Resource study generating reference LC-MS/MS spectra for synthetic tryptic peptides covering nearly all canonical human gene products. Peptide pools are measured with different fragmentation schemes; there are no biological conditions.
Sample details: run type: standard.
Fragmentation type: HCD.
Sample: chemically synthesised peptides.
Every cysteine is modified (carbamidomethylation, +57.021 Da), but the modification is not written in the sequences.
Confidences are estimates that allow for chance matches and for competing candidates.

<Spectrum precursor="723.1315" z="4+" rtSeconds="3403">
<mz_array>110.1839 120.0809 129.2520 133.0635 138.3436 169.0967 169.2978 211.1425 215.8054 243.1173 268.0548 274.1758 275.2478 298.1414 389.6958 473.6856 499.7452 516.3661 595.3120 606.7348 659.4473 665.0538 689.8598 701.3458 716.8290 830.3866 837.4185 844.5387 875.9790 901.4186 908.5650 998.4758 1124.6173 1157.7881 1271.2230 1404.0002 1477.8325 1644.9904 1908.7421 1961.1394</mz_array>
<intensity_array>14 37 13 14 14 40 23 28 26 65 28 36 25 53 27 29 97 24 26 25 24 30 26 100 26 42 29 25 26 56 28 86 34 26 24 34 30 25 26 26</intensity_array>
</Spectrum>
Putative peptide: LTEEQIEALLHTVTSILPAEPEAEQK
Probability: 60%
Could also be: other (confidence 40%)
Annotation: int(PAE) (298.1414); y9++ (499.7452); b12++ (689.8598); y6 (701.3458); y7 (830.3866); y8 (901.4186); y9 (998.4758)